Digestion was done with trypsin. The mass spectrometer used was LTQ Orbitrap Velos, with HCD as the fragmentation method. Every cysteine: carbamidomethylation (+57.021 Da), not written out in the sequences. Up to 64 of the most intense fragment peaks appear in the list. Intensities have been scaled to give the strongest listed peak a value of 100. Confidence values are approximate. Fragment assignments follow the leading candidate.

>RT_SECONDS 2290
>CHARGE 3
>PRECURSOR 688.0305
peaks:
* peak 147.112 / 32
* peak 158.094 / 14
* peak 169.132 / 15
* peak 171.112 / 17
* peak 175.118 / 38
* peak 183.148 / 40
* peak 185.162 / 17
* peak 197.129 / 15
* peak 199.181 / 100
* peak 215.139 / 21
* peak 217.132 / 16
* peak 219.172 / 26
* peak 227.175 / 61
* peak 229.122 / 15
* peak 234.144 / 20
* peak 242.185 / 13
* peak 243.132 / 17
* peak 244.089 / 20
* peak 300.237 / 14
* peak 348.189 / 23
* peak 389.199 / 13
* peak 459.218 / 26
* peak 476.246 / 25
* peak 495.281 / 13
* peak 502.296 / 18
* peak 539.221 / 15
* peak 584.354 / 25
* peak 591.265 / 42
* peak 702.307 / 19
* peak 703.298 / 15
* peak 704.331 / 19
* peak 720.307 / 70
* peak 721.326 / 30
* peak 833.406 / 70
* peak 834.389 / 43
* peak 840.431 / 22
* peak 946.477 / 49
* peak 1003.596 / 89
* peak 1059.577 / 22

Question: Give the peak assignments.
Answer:
y1	147.11
y2	234.14
b2	242.19
y3	348.19
y4-NH3	459.22
y4	476.25
y5	591.27
y6-H2O	702.31
y6-NH3	703.30
y6	720.31
y7	833.41
y8	946.48
y9	1059.58

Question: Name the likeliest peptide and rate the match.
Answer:
* IKKM[+15.9949]EEEVLLLEDQNSK (99%)

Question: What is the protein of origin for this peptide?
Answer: Myosin-10 (Myh10, Q61879), residues 980 to 996.

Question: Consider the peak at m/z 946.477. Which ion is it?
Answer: The peak at m/z 946.477 is the ion y8, which here means the last 8 residues (LLEDQNSK), charge 1+.

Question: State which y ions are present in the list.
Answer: y1, y2, y3, y4, y5, y6, y7, y8 and y9.

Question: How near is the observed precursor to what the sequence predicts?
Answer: The expected m/z is 688.0294, making the error +1.6 ppm.